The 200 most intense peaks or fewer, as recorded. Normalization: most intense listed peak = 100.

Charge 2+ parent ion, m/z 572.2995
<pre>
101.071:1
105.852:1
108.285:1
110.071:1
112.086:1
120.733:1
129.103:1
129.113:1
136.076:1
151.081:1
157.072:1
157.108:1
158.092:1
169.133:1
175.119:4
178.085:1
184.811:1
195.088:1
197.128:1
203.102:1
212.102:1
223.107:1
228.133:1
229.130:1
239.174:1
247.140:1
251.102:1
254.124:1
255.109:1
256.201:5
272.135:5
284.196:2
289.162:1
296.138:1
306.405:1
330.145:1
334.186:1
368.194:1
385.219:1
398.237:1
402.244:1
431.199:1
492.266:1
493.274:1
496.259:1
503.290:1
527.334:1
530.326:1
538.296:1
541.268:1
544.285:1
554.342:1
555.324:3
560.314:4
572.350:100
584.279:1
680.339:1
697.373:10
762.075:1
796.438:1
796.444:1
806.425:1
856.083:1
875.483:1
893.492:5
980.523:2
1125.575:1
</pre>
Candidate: YSPVHGSQLR (confident, 99%)
PTMs: none
Chemical formula: C50H78N16O15
Theoretical neutral mass: 1142.5833 Da
Matched intensity: 20%
Precursor neutral mass: 1142.584 Da
Order not fixed by the main ion series: S7-L9
Assigned peaks: 101.071 is Q immonium; 110.071 is H immonium; 112.086 is R-NH3 immonium; 129.113 is R immonium; 136.076 is Y immonium; 157.108 is y1-H2O; 158.092 is y1-NH3; 169.133 is int PV-CO; 175.119 is y1; 195.088 is int HG; 197.128 is int PV; 223.107 is a2; 251.102 is b2; 330.145 is b3-H2O; 334.186 is int PVH; 503.290 is y4; 560.314 is y5; 584.279 is b5; 697.373 is y6; 796.444 is y7; 875.483 is y8-H2O; 893.492 is y8; 980.523 is y9

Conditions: Sample details: material: cells. Digestion was done with trypsin. The mass spectrometer was Orbitrap Fusion Lumos.